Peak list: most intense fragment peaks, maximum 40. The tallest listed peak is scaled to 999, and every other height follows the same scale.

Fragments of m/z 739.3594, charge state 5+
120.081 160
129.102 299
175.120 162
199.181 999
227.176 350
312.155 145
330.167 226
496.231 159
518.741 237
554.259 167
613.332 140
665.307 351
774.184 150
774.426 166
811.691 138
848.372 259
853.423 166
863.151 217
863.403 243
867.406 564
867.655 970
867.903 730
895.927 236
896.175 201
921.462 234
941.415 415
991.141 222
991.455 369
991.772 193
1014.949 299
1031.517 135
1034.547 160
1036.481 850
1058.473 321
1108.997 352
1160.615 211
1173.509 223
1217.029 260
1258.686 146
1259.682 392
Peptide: LLGLGMHPTLNLSETSFWNHDEREVFDTYDR, very likely, 90%
Precursor error: +6.5 ppm
Intensity explained: 40%
Bond coverage: 11 of 30
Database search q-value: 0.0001
From protein: Gamma-glutamyl:cysteine ligase YbdK (ATP-grasp superfamily) (MMP0437, Q6M035)
Location: 87-117
Precursor neutral mass: 3691.761 Da
Fragment assignments:
mz,ion
120.08,immonium F
175.12,y1
199.18,a2
227.18,b2
312.16,int(LSE-H2O)
330.17,int(LSE)
554.26,y4
665.31,y10++
811.69,y19+++
848.37,y13++
941.42,y14++
1014.95,y15++
1058.47,y16++
1109.00,y17++
1173.51,y18++
1217.03,y19++

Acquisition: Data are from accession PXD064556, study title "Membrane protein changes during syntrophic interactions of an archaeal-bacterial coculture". Organisms in this study: Nitratidesulfovibrio vulgaris str. Hildenborough and Methanococcus maripaludis S2. The sample: treatment: monoculture; material: whole cells; medium: CCMA medium, anaerobic, 37 °C; time: stationary phase. enzyme=trypsin. Acquisition: HCD on Orbitrap Exploris 480.